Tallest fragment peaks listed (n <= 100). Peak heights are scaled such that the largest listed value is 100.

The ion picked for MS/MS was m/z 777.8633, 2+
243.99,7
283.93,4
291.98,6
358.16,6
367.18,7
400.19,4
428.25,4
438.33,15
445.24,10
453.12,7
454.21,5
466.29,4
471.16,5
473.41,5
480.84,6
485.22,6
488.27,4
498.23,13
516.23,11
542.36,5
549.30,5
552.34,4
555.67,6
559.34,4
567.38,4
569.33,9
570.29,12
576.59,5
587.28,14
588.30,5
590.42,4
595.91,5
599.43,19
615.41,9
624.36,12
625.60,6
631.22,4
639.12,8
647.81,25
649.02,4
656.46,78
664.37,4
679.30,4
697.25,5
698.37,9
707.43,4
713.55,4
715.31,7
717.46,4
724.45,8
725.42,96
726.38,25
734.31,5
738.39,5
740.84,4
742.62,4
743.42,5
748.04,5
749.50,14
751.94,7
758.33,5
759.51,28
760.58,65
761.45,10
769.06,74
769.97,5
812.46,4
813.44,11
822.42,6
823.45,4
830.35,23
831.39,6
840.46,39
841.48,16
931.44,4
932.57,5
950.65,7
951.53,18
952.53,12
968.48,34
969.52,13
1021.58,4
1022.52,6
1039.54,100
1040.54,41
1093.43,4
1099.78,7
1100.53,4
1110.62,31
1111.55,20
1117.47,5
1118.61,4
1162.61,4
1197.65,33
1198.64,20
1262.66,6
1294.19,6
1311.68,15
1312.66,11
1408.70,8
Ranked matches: {"GWNSAAQDTGEYKK": "99%"}
Modifications: none
Precursor mass error: +0.7 ppm
Share of listed intensity explained: 72%
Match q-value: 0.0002
Precursor neutral mass: 1553.712 Da
Order not fixed by the main ion series: Y12-K13
What each peak is: {"b3": 358.16, "b4-NH3": 428.25, "y3": 438.33, "b4": 445.24, "a5": 488.27, "b5-H2O": 498.23, "b5": 516.23, "y4-H2O": 549.30, "a6": 559.34, "y4": 567.38, "b6-H2O": 569.33, "b6-NH3": 570.29, "b6": 587.28, "b6 M+1": 588.30, "y11 2+": 599.43, "y5": 624.36, "y12 2+": 656.46, "b7-NH3": 698.37, "y6-H2O": 707.43, "b7": 715.31, "y6": 725.42, "y6 M+1": 726.38, "y13 2+": 749.50, "p-H2O 2+": 769.06, "b8-H2O": 812.46, "b8-NH3": 813.44, "y7-H2O": 822.42, "b8": 830.35, "b8 M+1": 831.39, "y7": 840.46, "y7 M+1": 841.48, "b9": 931.44, "y8-NH3": 951.53, "y8-NH3 M+1": 952.53, "y8": 968.48, "y8 M+1": 969.52, "y9-H2O": 1021.58, "y9-NH3": 1022.52, "y9": 1039.54, "y9 M+1": 1040.54, "b11-NH3": 1100.53, "y10": 1110.62, "y10 M+1": 1111.55, "b11": 1117.47, "b11 M+1": 1118.61, "y11": 1197.65, "y11 M+1": 1198.64, "y12": 1311.68, "y12 M+1": 1312.66, "b13": 1408.70}

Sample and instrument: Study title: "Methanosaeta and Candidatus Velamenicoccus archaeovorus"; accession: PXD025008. The sample: run type: fraction series; organism: Methanosaeta and Candidatus Velamenicoccus archaeovorus (enrichment culture); material: cells; medium: methanogenic medium with limonene as carbon source; extract: 10 000 S pellet (10kS cells); fraction: gel slice 04. Peptides were produced with trypsin as the protease. MS instrument: LTQ Orbitrap Velos | fragmentation: CID. The fragment scans are low resolution (about ±0.5 m/z).